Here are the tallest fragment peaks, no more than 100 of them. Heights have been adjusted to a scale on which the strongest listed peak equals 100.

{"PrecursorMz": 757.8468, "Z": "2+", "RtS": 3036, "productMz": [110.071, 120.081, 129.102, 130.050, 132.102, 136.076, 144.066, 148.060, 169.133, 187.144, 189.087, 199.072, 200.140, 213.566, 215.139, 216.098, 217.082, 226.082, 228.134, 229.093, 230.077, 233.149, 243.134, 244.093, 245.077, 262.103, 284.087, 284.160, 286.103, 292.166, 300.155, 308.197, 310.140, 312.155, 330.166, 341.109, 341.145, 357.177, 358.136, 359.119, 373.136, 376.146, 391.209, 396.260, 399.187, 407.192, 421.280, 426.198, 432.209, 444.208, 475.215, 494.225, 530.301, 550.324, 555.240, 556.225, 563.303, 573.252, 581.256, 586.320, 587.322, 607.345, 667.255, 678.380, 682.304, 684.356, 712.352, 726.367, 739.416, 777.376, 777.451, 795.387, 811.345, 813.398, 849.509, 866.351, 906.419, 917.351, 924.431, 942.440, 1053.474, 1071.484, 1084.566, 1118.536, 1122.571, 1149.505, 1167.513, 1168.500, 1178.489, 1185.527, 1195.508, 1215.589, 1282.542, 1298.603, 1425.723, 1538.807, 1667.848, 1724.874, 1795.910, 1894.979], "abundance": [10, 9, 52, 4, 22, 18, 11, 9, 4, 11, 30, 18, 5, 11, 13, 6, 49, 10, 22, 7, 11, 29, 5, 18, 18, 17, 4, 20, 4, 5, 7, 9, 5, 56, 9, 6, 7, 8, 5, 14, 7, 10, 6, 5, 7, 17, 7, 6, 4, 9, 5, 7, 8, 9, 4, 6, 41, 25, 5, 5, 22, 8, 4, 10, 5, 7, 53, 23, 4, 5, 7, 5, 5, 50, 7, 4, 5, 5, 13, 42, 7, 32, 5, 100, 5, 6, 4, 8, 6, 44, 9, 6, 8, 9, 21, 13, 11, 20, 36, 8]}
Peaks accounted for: y1 +L (132.102), y2 +T (233.149), y5 +KDS (563.303), y6 +Y (726.367), y7 +S (813.398), y8 +E (942.440), y9 +E (1071.484), y10 +N (1185.527), y11 +L (1298.603), b2 +DT (217.082), b3 +L (330.166), b4 +N (444.208), b5 +E (573.252), b10 (1195.508), b11 +S (1282.542), y2-H2O (215.139), y7-H2O (795.387), y8-H2O (924.431), y9-H2O (1053.474), y10-H2O (1167.513), y10-NH3 (1168.500), b2-H2O (199.072), b3-H2O (312.155), b4-H2O (426.198), b5-H2O (555.240), b5-NH3 (556.225), b10-NH3 (1178.489), a2 (189.087), int. LN-CO (200.140), int. NE-CO (216.098), int. NE-H2O (226.082), int. LN (228.134), int. NE (244.093), int. YK (292.166), int. LNE (357.177), int. NEE (373.136), int. YKD (407.192), int. KDST (432.209), int. SYKD (494.225), Y immonium (136.076)
Best hit: DTLNEESYKDSTL
Probability correct: 0.99
Mods: none; Molecular formula: C63H99N15O28; Calculated mass: 1513.6784 Da; Precursor error: +0.4 ppm; Cleavages seen: 10 of 12; Protein match: 14-3-3 protein beta/alpha (YWHAB, P31946); Protein's organism: Homo sapiens; Precursor neutral mass: 1513.679 Da
Probably co-isolated: YARPSHPPPDPPILEGAVGGNE, charge 3, m/z 757.38; its peaks: y1 (148.060), y2 (262.103), y4 (376.146), b3 (391.209), y5 (475.215), b6 (712.352), b10 (1118.536), b11 (1215.589), b13 (1425.723), b14 (1538.807), b15 (1667.848), b16 (1724.874), b17 (1795.910), b18 (1894.979)

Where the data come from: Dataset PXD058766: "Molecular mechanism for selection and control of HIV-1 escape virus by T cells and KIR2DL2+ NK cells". Organisms in this study: Homo sapiens and Human immunodeficiency virus 1. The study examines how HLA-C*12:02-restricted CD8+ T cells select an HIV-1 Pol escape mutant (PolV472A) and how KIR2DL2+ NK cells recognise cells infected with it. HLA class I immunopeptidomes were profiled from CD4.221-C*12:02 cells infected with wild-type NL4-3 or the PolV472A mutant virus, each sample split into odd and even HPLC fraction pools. Experimental condition: strain: CD4.221-C*12:02; material: B lymphoblastoid cells; treatment: HIV-1 NL4-3 PolV472A infection; genotype: virus Pol V472A mutant; time: 3 days post infection; extract: HLA class I peptides (W6/32 immunoprecipitation); fraction: odd fraction pool. No protease was added before measurement. Acquisition instrument: Q Exactive HF.